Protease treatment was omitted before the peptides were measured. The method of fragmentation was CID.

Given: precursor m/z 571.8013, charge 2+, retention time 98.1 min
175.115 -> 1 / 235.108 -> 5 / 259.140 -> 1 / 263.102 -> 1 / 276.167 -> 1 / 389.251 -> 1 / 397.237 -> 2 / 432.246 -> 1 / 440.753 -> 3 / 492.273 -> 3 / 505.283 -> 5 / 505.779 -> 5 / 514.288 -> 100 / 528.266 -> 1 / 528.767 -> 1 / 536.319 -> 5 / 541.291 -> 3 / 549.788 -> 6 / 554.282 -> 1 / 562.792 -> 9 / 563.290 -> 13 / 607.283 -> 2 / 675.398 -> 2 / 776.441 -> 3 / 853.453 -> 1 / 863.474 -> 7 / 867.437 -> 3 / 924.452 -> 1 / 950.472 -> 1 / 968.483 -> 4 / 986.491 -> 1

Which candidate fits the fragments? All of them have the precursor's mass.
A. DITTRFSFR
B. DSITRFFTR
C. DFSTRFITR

(C)
Counting the matched b and y ions gives 2 for A, 4 for B and 10 for C.

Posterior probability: 99%
Ion assignments: y2 +TR (276.167); y3 +I (389.251); y4 +F (536.319); y6++ +TR (397.237); y7++ +S (440.753); y8++ +F (514.288); b2 +DF (263.102); b5 +STR (607.283); b7 +FI (867.437); b8 +T (968.483); y2-NH3 (259.140); y5-NH3 (675.398); y6-NH3 (776.441); y7-NH3 (863.474); y8-H2O++ (505.283); y8-NH3++ (505.779); b8-H2O (950.472); a2 (235.108); p-H2O++ (562.792); p-NH3++ (563.290)